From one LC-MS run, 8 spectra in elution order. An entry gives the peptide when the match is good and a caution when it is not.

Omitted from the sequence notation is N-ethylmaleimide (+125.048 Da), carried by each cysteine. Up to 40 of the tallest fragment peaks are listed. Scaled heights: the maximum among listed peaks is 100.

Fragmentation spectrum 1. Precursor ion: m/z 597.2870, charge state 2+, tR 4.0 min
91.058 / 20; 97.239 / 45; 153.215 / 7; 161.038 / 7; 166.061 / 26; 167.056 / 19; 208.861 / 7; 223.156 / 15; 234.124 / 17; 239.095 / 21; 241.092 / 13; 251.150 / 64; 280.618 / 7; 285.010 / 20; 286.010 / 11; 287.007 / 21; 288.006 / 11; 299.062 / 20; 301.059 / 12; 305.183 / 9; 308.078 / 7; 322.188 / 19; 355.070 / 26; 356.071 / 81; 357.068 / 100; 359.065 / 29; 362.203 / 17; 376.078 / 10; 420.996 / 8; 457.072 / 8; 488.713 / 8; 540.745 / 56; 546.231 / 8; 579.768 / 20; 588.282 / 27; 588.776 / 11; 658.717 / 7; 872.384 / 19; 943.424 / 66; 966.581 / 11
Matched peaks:
y10 943.424
b2 251.150
y11++ 540.745
parent-H2O++ 588.282
y9 872.384
b3 322.188
y4 362.203
a2 223.156
parent-NH3++ 588.776
y3 305.183
b10++ 488.713
Shortlist:
1. LHANGHSN(+0.98)GSAK 60%
2. LHAN(+0.98)GHSNGSAK 35%

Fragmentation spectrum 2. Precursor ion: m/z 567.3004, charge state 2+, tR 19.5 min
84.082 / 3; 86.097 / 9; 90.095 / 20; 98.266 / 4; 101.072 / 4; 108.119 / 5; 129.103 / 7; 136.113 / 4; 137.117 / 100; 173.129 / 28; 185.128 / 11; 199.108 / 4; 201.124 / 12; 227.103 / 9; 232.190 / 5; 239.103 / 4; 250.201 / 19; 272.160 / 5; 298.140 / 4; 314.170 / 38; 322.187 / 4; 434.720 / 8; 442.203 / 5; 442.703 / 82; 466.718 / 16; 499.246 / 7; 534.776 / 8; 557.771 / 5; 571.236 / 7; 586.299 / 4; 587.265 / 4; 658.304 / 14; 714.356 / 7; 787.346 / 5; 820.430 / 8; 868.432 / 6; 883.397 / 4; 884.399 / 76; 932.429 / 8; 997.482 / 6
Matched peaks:
y8++ 442.703
y8 884.399
y2 314.170
b2 250.201
y6 658.304
y1 185.128
imm(L/I) 86.097
PE internal 227.103
b8 820.430
y9++ 499.246
PEAGTD internal 571.236
y9 997.482
b2-H2O 232.190
y7 787.346
PE-CO internal 199.108
y5 587.265
PEA internal 298.140
Shortlist:
1. K(+8.01)LPEAGTDER(+10.01) 99%

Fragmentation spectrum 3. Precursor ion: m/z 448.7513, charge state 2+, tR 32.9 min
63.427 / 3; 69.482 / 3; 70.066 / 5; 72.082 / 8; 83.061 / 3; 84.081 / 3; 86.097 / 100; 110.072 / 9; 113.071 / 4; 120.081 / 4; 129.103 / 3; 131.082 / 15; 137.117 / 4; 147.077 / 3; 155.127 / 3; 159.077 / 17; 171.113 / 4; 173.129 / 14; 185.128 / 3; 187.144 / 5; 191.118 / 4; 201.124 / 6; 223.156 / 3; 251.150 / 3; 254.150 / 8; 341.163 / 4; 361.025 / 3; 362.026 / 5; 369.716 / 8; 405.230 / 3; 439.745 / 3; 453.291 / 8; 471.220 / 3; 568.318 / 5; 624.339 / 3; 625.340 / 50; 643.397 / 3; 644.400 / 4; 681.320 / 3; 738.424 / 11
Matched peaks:
imm(L/I) 86.097
y6 625.340
b2 159.077
a2 131.082
SI-CO internal 173.129
y7 738.424
y7++ 369.716
b3-H2O 254.150
y4 453.291
SI internal 201.124
y5 568.318
y1-H2O 137.117
IG internal 171.113
y1 155.127
parent-H2O++ 439.745
Shortlist:
1. ASIGDANIK(+8.01) 99%

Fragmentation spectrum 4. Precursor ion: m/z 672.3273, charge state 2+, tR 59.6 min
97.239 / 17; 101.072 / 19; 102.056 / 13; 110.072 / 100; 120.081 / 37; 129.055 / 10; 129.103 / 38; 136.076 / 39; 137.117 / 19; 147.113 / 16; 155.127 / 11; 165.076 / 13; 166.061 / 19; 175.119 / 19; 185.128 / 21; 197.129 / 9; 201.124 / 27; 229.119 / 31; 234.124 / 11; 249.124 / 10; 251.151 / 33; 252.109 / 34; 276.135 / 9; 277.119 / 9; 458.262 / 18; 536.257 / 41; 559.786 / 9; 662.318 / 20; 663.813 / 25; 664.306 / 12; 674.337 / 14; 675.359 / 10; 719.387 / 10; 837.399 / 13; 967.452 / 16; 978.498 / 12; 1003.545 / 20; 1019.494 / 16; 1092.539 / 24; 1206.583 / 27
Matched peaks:
imm(H) 110.072
imm(Y) 136.076
b2 252.109
y10 1206.583
parent-NH3++ 663.813
y9 1092.539
y1 185.128
imm(E) 102.056
y8 978.498
Shortlist:
1. HNNSAVMEYLR(+10.01) 65%
2. none of these 35%

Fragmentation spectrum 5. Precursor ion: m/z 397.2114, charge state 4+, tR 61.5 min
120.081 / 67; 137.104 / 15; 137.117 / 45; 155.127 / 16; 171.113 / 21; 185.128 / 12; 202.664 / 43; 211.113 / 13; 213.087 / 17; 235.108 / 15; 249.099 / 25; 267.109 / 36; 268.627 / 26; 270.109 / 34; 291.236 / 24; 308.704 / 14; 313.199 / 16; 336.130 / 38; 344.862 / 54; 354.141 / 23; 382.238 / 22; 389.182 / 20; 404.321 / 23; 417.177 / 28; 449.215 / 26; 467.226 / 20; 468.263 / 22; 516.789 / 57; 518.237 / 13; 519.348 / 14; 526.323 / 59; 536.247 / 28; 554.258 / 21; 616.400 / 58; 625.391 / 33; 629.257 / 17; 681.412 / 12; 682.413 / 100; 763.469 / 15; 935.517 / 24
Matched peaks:
imm(F) 120.081
y5 616.400
y9++ 516.789
y9+++ 344.862
y1-H2O 137.117
y3++ 202.664
b3-H2O 336.130
b2 267.109
PGD internal 270.109
b5-H2O 536.247
PGDF internal 417.177
b5-H2O++ 268.627
b4-H2O 449.215
b2-H2O 249.099
y2 291.236
y8 935.517
b3 354.141
y3 404.321
y8++ 468.263
y6++ 382.238
b5 554.258
b4 467.226
PD internal 213.087
PGDFPD internal 629.257
y1 155.127
y6 763.469
y4 519.348
y5++ 308.704
Shortlist:
1. EHSISPGDFPDIK(+8.01)K(+8.01) 99%

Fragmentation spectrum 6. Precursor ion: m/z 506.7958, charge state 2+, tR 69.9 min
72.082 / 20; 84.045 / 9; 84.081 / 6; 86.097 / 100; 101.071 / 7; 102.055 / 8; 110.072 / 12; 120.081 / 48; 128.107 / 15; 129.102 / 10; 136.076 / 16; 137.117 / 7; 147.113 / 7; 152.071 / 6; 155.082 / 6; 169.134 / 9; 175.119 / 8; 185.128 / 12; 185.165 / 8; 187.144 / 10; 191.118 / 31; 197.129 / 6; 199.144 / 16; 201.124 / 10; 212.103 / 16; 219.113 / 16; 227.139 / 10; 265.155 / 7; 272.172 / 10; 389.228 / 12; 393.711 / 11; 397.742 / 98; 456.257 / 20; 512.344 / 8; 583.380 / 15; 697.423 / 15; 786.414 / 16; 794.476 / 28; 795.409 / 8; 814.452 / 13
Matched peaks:
imm(L/I) 86.097
y7++ 397.742
imm(F) 120.081
a2 191.118
y7 794.476
b2 219.113
PN internal 212.103
y6 697.423
y5 583.380
y7-NH3++ 389.228
y1 185.128
y4 512.344
Shortlist:
1. FAPNATILR(+10.01) 99%

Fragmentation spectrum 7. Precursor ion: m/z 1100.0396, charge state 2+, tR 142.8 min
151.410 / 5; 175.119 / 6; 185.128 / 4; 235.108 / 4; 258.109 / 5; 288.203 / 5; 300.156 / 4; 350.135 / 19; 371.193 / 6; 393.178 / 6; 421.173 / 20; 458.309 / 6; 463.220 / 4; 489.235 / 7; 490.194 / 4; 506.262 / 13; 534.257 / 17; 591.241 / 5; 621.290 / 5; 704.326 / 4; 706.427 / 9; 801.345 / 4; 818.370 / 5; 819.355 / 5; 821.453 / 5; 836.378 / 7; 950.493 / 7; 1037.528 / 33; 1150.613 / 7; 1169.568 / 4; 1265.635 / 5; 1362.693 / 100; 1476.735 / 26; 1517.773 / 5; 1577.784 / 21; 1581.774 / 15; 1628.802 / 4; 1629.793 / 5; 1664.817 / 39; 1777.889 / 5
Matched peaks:
y12 1362.693
y15 1664.817
y9 1037.528
y13 1476.735
y14 1577.784
b4 421.173
b3 350.135
b5 534.257
a5 506.262
y6 706.427
y10 1150.613
b8 836.378
y8 950.493
y1 175.119
ADAL internal 371.193
a4 393.178
y4 458.309
y7 821.453
b8-H2O 818.370
b8-NH3 819.355
y11 1265.635
b6 621.290
y2 288.203
y16 1777.889
ADA internal 258.109
AL internal 185.128
b2 235.108
DAL internal 300.156
b7-H2O 704.326
Shortlist:
1. YADALSTNPDISEDTFGLLR at M+1 99%

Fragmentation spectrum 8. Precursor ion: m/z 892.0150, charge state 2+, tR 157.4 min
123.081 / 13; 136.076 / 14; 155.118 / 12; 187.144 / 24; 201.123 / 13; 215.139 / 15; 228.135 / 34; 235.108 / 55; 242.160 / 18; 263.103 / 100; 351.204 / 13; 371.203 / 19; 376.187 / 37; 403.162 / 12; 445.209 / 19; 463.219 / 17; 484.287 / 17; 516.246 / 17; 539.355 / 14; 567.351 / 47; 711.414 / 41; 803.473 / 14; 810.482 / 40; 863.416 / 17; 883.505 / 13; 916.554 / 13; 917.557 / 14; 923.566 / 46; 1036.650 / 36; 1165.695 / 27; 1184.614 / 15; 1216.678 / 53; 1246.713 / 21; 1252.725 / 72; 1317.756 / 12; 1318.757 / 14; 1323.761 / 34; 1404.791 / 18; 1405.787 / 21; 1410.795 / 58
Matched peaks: none
Shortlist: unassigned

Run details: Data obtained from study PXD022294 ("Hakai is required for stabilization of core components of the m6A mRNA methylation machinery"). The sample is from Drosophila melanogaster. Recorded for this sample: strain: S2R+; material: cells; silac mix: Hakai knockdown (heavy) vs lacZ control knockdown (light), forward. Digestion protease: trypsin. Fragmentation was carried out by HCD, with Q Exactive Plus as the instrument.